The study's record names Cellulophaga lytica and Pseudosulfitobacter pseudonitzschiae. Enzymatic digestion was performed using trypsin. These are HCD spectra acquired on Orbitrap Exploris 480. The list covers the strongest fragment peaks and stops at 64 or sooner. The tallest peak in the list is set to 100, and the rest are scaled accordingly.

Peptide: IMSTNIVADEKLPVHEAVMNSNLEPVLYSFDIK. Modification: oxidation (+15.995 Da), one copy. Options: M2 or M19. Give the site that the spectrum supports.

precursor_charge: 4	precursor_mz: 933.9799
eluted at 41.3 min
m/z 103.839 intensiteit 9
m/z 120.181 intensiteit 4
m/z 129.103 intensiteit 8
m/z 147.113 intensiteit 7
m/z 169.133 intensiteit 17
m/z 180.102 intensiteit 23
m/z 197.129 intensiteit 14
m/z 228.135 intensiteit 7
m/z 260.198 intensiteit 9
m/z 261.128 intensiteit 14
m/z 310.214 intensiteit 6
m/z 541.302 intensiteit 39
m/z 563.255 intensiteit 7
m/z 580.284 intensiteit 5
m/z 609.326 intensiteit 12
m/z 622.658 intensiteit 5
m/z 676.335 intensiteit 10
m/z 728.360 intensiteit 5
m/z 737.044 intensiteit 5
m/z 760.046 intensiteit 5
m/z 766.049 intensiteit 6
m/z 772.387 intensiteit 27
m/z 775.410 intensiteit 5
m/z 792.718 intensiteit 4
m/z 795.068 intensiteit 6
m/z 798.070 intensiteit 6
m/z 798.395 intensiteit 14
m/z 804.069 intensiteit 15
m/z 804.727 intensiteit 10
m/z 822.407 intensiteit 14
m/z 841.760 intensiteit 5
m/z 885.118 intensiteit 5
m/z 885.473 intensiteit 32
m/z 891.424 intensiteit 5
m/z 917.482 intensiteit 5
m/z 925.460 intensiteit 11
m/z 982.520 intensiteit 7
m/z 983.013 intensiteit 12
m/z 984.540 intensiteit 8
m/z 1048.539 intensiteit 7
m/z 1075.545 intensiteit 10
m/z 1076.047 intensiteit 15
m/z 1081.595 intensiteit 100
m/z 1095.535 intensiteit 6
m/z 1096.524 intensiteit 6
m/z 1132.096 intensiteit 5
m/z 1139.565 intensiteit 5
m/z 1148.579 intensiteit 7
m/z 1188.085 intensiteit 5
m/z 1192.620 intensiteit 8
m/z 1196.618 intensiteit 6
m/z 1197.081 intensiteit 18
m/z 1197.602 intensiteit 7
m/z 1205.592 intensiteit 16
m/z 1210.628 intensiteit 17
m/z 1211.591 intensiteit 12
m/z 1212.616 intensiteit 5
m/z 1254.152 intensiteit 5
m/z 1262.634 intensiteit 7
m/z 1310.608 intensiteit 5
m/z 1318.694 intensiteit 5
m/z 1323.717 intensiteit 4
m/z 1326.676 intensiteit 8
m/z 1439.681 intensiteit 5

There is a fit between b2 at 261.128, b6 at 676.335 and b18²⁺ at 982.520 and M2, and none between b2 at 261.128, b6 at 676.335 and b18²⁺ at 982.520 and M19. IM[Oxidation]STNIVADEKLPVHEAVMNSNLEPVLYSFDIK, modified at M2.

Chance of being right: 99%
Interpreted peaks: [(129.10, "y1-H2O"), (147.11, "y1"), (197.13, "b2-CH4SO"), (228.14, "int. NI"), (260.20, "y2"), (261.13, "b2"), (310.21, "int. LPV"), (541.30, "y9²⁺"), (563.26, "b5"), (609.33, "y5"), (676.34, "b6"), (737.04, "b20³⁺"), (766.05, "b21³⁺"), (772.39, "y6"), (775.41, "b7"), (804.07, "b22³⁺"), (841.76, "b23³⁺"), (885.47, "y7"), (982.52, "b18²⁺"), (984.54, "y8"), (1081.60, "y9"), (1139.57, "b21-H2O²⁺"), (1148.58, "b21²⁺"), (1192.62, "y10-H2O"), (1197.08, "b22-NH3²⁺"), (1205.59, "b22²⁺"), (1210.63, "y10"), (1323.72, "y11"), (1326.68, "b24²⁺")]